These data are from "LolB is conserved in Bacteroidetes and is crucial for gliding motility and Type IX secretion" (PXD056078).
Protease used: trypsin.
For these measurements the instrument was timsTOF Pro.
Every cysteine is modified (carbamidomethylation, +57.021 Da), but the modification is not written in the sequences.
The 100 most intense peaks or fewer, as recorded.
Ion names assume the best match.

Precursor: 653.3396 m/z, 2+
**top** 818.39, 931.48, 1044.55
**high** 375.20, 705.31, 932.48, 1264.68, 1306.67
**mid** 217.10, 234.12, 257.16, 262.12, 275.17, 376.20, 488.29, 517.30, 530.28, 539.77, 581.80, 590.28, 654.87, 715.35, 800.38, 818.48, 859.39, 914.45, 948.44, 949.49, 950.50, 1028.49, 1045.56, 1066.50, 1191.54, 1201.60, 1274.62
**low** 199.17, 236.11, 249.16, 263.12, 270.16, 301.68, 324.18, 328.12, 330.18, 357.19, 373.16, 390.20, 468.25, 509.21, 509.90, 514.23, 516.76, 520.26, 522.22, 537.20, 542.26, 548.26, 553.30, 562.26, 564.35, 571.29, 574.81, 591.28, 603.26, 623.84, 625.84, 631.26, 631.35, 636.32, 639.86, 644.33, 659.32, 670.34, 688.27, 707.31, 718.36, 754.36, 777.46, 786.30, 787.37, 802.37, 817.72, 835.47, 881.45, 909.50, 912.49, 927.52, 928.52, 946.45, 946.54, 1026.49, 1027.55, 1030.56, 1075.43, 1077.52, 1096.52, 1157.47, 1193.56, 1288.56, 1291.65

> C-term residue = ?
K (lysine).

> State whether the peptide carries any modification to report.
Negative.

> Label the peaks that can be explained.
390.20 is y3 +DQK, 590.28 is y5 +AE, 705.31 is y6 +D, 818.39 is y7 +L, 931.48 is y8 +I, 1044.55 is y9 +I, 262.12 is b2 +NF, 375.20 is b3 +I, 488.29 is b4 +I, 257.16 is y2-H2O, 688.27 is y6-NH3, 800.38 is y7-H2O, 914.45 is y8-NH3, 1027.55 is y9-NH3, 357.19 is b3-H2O, 234.12 is a2, 644.33 is prec-H2O²⁺, 376.20 is b3 13C, 591.28 is y5 13C, 932.48 is y8 13C, 1045.56 is y9 13C

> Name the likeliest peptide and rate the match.
NFIILDAEDQK (confidence 99%)

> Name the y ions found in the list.
y3, y5, y6, y7, y8 and y9.

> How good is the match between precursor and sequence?
Expected m/z 653.3379; deviation +2.6 ppm.